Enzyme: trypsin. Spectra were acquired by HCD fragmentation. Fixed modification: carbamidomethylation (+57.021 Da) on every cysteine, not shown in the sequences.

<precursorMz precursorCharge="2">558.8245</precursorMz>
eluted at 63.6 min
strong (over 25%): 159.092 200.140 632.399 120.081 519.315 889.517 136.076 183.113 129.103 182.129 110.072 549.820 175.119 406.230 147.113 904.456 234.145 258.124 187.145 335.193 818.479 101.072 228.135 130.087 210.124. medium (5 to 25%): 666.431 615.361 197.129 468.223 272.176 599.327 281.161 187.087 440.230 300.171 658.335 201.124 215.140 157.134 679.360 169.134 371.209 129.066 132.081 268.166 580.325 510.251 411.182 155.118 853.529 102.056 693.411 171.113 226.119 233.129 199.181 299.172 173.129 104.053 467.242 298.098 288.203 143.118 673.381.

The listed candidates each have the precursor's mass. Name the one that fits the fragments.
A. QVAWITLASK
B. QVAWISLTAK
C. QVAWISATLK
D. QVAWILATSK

D fits best.

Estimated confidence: 99%
Peak identities: {"W immonium": 159.092, "a2": 200.140, "y6": 632.399, "y5": 519.315, "y8": 889.517, "y1-H2O": 129.103, "p-H2O²⁺": 549.820, "y4": 406.230, "y1": 147.113, "y2": 234.145, "int. AW": 258.124, "y3": 335.193, "y7": 818.479, "a1": 101.072, "b2": 228.135, "y1-NH3": 130.087, "b2-H2O": 210.124, "b4-NH3": 468.223, "int. WI-CO": 272.176, "b3-H2O": 281.161, "int. WI": 300.171, "int. AWI": 371.209, "b5-H2O": 580.325, "b6-H2O": 693.411, "int. VA": 171.113, "b3": 299.172, "b4-H2O": 467.242, "int. VA-CO": 143.118}